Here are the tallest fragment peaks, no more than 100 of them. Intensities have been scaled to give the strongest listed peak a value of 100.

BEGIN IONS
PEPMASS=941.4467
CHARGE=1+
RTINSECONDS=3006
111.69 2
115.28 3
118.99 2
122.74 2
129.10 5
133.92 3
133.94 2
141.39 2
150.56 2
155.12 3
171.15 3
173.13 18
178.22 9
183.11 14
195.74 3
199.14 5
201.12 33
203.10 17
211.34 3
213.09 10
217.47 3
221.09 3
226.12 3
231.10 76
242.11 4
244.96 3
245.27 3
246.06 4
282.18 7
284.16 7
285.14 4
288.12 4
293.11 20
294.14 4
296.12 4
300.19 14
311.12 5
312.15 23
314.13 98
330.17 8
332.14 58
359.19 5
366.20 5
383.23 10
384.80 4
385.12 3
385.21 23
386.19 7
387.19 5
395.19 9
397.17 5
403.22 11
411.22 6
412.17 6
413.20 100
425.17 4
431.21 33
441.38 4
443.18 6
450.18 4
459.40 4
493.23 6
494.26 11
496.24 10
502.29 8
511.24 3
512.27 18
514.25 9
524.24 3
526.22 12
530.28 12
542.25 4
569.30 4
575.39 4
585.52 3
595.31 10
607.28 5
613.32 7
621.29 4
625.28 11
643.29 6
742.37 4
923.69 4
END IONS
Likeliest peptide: TETVVTEY
P(correct): 0.99
Other possibilities: n/a
Modified residues: none
Calculated mass: 940.4389 Da
Measured neutral mass: 940.439 Da
Order taken from the database: T1-E2, E7-Y8
Assigned peaks:
311.12 y2
412.17 y3
511.24 y4
231.10 b2
332.14 b3
431.21 b4
530.28 b5
293.11 y2-H2O
493.23 y4-H2O
413.20 b4-H2O
512.27 b5-H2O
613.32 b6-H2O
742.37 b7-H2O
203.10 a2
403.22 a4
502.29 a5
282.18 int TVV-H2O
300.19 int TVV
312.15 int ETV-H2O
330.17 int ETV

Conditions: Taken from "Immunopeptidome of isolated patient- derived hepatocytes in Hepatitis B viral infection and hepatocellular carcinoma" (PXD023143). Organism: Homo sapiens. Sample conditions: extract: HLA-I bound peptides (immunoprecipitation). Enzyme: none (no digestion step). Instrument used: Orbitrap Fusion Lumos. Fragmentation used: HCD.